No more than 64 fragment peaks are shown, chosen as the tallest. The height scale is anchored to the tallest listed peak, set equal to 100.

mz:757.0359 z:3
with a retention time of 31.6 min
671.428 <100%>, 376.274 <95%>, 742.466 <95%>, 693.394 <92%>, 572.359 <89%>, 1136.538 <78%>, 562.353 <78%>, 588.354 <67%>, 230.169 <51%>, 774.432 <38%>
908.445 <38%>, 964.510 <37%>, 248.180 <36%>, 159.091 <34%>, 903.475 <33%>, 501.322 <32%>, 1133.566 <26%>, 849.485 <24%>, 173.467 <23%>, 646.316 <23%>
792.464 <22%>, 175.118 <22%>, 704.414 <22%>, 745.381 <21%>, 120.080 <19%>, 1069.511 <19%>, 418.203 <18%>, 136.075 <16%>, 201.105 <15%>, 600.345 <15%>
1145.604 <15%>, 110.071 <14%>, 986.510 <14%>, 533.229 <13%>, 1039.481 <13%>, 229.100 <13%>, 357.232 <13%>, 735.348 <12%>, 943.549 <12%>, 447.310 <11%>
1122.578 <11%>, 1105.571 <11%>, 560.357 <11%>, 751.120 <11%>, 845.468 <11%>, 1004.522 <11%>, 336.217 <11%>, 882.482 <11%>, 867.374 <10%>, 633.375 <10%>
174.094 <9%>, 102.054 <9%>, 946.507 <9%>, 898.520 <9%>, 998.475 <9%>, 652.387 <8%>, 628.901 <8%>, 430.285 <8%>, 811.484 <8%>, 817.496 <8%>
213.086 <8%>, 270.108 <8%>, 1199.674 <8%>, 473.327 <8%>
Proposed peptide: (tmt)-TSGLWETEPMYVLDQDR (99%)
Modified residues: a TMT 6/10/11-plex tag on the N-terminus | Chemical formula: C97[13C]4H154N23[15N]O33S | Calculated monoisotopic mass: 2268.0935 Da | Intensity explained: 34% | Cleavages seen: 12 of 16 | Protein: Folic acid synthesis protein FOL1 (CTHT_0038640, G0S8M7) | Location: 128-144 | Species: Chaetomium thermophilum | Observed mass: 2268.086 Da | Residues the ladder does not order: T1-L4, Q15-D16
What each peak is: 175.118 (y1), 418.203 (y3), 533.229 (y4), 646.316 (y5), 745.381 (y6), 908.445 (y7), 1039.481 (y8), 1136.538 (y9), 588.354 (b4), 774.432 (b5), 903.475 (b6), 1004.522 (b7), 1133.566 (b8), 986.510 (b7-H2O), 560.357 (a4), 1105.571 (a8), 102.054 (imm(E)), 136.075 (imm(Y)), 159.091 (imm(W)), 230.169 (whole tag)

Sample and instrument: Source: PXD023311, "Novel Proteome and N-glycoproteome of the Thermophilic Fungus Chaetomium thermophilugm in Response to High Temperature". Sample: Thermochaetoides thermophila. The sample: strain: CGMCC 3.17990; material: mycelium; medium: CCM medium; time: 3 days growth; temperature: 30, 50 and 55 °C mixed in one TMT set; fraction: 10. The proteins had been digested by trypsin. Precursors were fragmented using HCD; instrument: Q Exactive Plus.